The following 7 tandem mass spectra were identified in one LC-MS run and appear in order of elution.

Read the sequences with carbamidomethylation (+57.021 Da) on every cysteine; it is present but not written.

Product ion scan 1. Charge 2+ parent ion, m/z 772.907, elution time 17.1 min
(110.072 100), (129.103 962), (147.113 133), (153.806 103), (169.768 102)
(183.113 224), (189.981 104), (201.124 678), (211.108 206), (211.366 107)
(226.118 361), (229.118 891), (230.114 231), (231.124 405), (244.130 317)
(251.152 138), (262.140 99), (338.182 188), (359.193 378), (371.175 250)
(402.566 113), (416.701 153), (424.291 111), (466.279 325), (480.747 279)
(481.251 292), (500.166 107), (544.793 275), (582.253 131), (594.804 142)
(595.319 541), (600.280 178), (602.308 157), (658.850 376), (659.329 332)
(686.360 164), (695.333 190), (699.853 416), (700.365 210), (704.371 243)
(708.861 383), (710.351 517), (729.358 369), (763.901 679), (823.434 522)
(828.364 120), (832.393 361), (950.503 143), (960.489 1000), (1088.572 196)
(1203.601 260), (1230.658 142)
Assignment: EVLDKHIDEYRK (near certain)
Fragment matches:
| m/z | ion |
|---|---|
| 147.113 | y1 |
| 466.279 | y3 |
| 595.319 | y4 |
| 710.351 | y5 |
| 823.434 | y6 |
| 960.489 | y7 |
| 480.747 | y7++ |
| 1088.572 | y8 |
| 544.793 | y8++ |
| 1203.601 | y9 |
| 602.308 | y9++ |
| 658.850 | y10++ |
| 229.118 | b2 |
| 950.503 | b8 |
| 699.853 | b11++ |
| 129.103 | y1-H2O |
| 211.108 | b2-H2O |
| 704.371 | b6-H2O |
| 201.124 | a2 |
| 763.901 | precursor-H2O++ |
| 244.130 | int. DK |
| 251.152 | int. HI |
| 110.072 | Imm-H |
| 481.251 | y7++ 13C |

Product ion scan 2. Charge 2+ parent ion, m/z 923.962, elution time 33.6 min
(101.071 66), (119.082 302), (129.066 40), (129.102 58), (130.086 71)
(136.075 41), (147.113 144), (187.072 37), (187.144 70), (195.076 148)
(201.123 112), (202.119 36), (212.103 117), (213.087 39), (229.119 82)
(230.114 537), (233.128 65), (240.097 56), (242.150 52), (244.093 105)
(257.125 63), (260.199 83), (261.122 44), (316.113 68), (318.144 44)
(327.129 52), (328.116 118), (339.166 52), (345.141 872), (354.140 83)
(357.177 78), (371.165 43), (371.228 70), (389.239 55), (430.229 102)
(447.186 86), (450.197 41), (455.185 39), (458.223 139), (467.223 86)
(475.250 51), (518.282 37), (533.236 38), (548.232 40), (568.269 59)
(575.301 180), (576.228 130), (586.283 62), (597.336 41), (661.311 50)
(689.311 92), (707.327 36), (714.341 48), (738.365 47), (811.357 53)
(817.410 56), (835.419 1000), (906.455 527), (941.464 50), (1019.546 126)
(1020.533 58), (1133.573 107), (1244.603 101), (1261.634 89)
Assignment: TQDLQQNLAPYGEELK (near certain)
Fragment matches:
| m/z | ion |
|---|---|
| 147.113 | y1 |
| 260.199 | y2 |
| 389.239 | y3 |
| 518.282 | y4 |
| 575.301 | y5 |
| 738.365 | y6 |
| 835.419 | y7 |
| 906.455 | y8 |
| 1019.546 | y9 |
| 1133.573 | y10 |
| 1261.634 | y11 |
| 230.114 | b2 |
| 345.141 | b3 |
| 458.223 | b4 |
| 586.283 | b5 |
| 714.341 | b6 |
| 941.464 | b8 |
| 129.102 | y1-H2O |
| 130.086 | y1-NH3 |
| 371.228 | y3-H2O |
| 817.410 | y7-H2O |
| 1244.603 | y11-NH3 |
| 212.103 | b2-H2O |
| 213.087 | b2-NH3 |
| 327.129 | b3-H2O |
| 328.116 | b3-NH3 |
| 568.269 | b5-H2O |
| 811.357 | b7-NH3 |
| 202.119 | a2 |
| 430.229 | a4 |
| 187.072 | int. GE |
| 201.123 | int. DL-CO |
| 229.119 | int. DL |
| 233.128 | int. PY-CO |
| 242.150 | int. LQ |
| 244.093 | int. QD |
| 257.125 | int. QQ |
| 261.122 | int. PY |
| 316.113 | int. GEE |
| 318.144 | int. PYG |
| 357.177 | int. QDL |
| 371.165 | int. QQN |
| 447.186 | int. PYGE |
| 576.228 | int. PYGEE |
| 689.311 | int. PYGEEL |
| 101.071 | Imm-Q |
| 136.075 | Imm-Y |

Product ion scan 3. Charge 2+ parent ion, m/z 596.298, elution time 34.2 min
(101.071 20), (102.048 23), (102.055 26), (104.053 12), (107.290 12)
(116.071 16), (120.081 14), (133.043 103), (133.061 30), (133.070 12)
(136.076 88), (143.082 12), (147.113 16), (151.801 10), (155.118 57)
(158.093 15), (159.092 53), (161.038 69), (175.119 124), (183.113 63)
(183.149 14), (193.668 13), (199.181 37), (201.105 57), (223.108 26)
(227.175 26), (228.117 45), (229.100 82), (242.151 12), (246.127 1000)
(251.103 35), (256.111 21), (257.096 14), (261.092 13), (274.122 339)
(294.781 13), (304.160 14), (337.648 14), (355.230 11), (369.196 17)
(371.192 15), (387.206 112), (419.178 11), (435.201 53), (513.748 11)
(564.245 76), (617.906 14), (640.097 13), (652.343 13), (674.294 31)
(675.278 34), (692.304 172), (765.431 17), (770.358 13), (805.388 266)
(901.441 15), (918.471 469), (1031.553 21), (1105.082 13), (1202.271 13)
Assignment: CILLQEMER (near certain)
Fragment matches:
| m/z | ion |
|---|---|
| 175.119 | y1 |
| 304.160 | y2 |
| 435.201 | y3 |
| 564.245 | y4 |
| 692.304 | y5 |
| 805.388 | y6 |
| 918.471 | y7 |
| 1031.553 | y8 |
| 274.122 | b2 |
| 387.206 | b3 |
| 158.093 | y1-NH3 |
| 674.294 | y5-H2O |
| 675.278 | y5-NH3 |
| 337.648 | y5-H2O++ |
| 901.441 | y7-NH3 |
| 256.111 | b2-H2O |
| 369.196 | b3-H2O |
| 133.043 | a1 |
| 246.127 | a2 |
| 199.181 | int. IL-CO |
| 227.175 | int. IL |
| 242.151 | int. LQ |
| 261.092 | int. EM |
| 371.192 | int. LQE |
| 101.071 | Imm-Q |
| 102.055 | Imm-E |
| 104.053 | Imm-M |

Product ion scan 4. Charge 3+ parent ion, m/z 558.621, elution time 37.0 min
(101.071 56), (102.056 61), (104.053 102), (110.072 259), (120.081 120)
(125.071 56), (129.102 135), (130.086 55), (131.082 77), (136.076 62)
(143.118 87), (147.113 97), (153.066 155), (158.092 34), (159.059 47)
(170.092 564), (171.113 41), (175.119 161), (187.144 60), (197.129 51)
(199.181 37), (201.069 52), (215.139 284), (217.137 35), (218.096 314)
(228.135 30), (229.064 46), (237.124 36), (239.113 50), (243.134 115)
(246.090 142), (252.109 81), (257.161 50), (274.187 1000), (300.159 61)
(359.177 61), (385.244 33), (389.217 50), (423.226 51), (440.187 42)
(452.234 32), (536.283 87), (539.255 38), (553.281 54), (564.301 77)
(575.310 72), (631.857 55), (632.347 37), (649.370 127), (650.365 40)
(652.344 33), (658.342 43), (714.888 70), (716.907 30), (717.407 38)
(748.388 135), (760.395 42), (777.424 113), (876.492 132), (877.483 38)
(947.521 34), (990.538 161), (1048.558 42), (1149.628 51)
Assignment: NMLSTHNVQLFDVR (near certain)
Fragment matches:
| m/z | ion |
|---|---|
| 175.119 | y1 |
| 274.187 | y2 |
| 389.217 | y3 |
| 536.283 | y4 |
| 649.370 | y5 |
| 777.424 | y6 |
| 876.492 | y7 |
| 990.538 | y8 |
| 564.301 | y9++ |
| 658.342 | y11++ |
| 714.888 | y12++ |
| 246.090 | b2 |
| 359.177 | b3 |
| 158.092 | y1-NH3 |
| 257.161 | y2-NH3 |
| 632.347 | y5-NH3 |
| 760.395 | y6-NH3 |
| 229.064 | b2-NH3 |
| 218.096 | a2 |
| 228.135 | int. VQ |
| 239.113 | int. TH |
| 252.109 | int. HN |
| 440.187 | int. STHN |
| 101.071 | Imm-Q |
| 104.053 | Imm-M |
| 110.072 | Imm-H |
| 120.081 | Imm-F |

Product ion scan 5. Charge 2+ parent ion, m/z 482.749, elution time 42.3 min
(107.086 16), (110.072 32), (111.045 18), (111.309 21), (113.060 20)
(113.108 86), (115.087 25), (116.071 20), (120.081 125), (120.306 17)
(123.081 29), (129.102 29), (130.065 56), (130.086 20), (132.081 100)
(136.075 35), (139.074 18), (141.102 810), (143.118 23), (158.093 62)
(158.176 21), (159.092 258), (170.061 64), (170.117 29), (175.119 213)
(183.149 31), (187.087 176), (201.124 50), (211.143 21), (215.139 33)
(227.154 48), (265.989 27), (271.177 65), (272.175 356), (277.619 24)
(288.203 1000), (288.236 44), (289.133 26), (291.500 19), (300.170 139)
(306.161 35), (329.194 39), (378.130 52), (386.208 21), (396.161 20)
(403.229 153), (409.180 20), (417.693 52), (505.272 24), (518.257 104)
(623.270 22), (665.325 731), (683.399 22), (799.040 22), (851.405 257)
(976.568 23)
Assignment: IWFDDLR (near certain)
Fragment matches:
| m/z | ion |
|---|---|
| 175.119 | y1 |
| 288.203 | y2 |
| 403.229 | y3 |
| 518.257 | y4 |
| 665.325 | y5 |
| 851.405 | y6 |
| 300.170 | b2 |
| 158.093 | y1-NH3 |
| 271.177 | y2-NH3 |
| 417.693 | y6-NH3++ |
| 272.175 | a2 |
| 378.130 | int. FDD |
| 120.081 | Imm-F |
| 159.092 | Imm-W |

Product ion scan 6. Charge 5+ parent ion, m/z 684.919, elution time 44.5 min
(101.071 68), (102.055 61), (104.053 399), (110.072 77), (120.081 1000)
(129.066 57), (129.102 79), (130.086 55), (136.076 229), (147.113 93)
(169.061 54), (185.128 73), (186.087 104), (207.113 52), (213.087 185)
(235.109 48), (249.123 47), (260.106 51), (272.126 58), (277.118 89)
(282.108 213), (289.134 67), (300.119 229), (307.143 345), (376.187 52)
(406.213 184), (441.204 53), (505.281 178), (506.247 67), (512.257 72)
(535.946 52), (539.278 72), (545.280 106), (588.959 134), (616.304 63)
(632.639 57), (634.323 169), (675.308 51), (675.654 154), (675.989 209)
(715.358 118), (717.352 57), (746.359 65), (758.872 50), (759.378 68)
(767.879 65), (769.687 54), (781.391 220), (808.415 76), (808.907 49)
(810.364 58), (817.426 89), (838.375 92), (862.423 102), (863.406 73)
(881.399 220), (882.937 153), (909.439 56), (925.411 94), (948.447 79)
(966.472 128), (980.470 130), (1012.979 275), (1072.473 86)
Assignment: RDVMNVFPHISHTVMMEPDSMGQFEVVCK (near certain)
Fragment matches:
| m/z | ion |
|---|---|
| 147.113 | y1 |
| 307.143 | y2 |
| 406.213 | y3 |
| 505.281 | y4 |
| 634.323 | y5 |
| 781.391 | y6 |
| 966.472 | y8 |
| 715.358 | b6 |
| 862.423 | b7 |
| 717.352 | b12++ |
| 767.879 | b13++ |
| 512.257 | b13+++ |
| 817.426 | b14++ |
| 545.280 | b14+++ |
| 882.937 | b15++ |
| 588.959 | b15+++ |
| 948.447 | b16++ |
| 632.639 | b16+++ |
| 1012.979 | b17++ |
| 675.654 | b17+++ |
| 129.102 | y1-H2O |
| 130.086 | y1-NH3 |
| 289.134 | y2-H2O |
| 758.872 | b13-H2O++ |
| 759.378 | b13-NH3++ |
| 808.415 | b14-H2O++ |
| 808.907 | b14-NH3++ |
| 186.087 | int. GQ |
| 213.087 | int. PD |
| 249.123 | int. FE-CO |
| 260.106 | int. VC |
| 277.118 | int. FE |
| 282.108 | int. PDS-H2O |
| 300.119 | int. PDS |
| 376.187 | int. FEV |
| 101.071 | Imm-Q |
| 102.055 | Imm-E |
| 104.053 | Imm-M |
| 110.072 | Imm-H |
| 120.081 | Imm-F |
| 675.989 | b17+++ 13C |

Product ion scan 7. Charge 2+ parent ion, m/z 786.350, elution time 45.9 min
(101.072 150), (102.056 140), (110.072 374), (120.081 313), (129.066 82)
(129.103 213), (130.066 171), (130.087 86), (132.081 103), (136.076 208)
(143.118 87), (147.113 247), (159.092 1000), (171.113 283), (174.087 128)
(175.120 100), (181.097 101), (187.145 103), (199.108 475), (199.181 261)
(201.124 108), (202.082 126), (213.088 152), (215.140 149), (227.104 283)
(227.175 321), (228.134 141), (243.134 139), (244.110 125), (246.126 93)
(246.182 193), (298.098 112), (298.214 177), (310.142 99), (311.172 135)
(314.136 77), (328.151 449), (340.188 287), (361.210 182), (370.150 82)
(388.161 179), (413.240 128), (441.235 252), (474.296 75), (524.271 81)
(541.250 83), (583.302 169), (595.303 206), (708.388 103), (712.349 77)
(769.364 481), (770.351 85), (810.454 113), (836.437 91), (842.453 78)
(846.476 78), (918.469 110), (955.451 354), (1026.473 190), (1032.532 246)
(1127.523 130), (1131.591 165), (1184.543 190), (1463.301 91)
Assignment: NSWGTAWGEGGFFR (very likely)
Fragment matches:
| m/z | ion |
|---|---|
| 175.120 | y1 |
| 583.302 | y5 |
| 712.349 | y6 |
| 769.364 | y7 |
| 955.451 | y8 |
| 1026.473 | y9 |
| 1127.523 | y10 |
| 1184.543 | y11 |
| 202.082 | b2 |
| 388.161 | b3 |
| 370.150 | b3-H2O |
| 174.087 | a2 |
| 102.056 | Imm-E |
| 120.081 | Imm-F |
| 159.092 | Imm-W |
Looks chimeric with: TPELVADSVWIDVK [z=2] - y1 147.113, b2 199.108, y2 246.182, b3 328.151, y3 361.210, b4 441.235, y4 474.296, y7 846.476, y9 1032.532

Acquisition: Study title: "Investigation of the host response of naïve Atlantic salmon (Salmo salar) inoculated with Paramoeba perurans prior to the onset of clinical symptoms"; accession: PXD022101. The sample was taken from Salmo salar. Naive Atlantic salmon were challenged with the amoeba Paramoeba perurans, the cause of amoebic gill disease, and gill and serum were sampled from unchallenged controls and at 2, 3, 4, 7, 9, 11 and 14 days post-inoculation (four fish per timepoint). Label-free proteomics compared each timepoint with naive controls to characterise the early host immune response. This deposit holds serum runs only. Conditions of this sample: material: blood serum. Proteins were cut into peptides with trypsin. Precursors were fragmented using HCD; instrument: Q Exactive.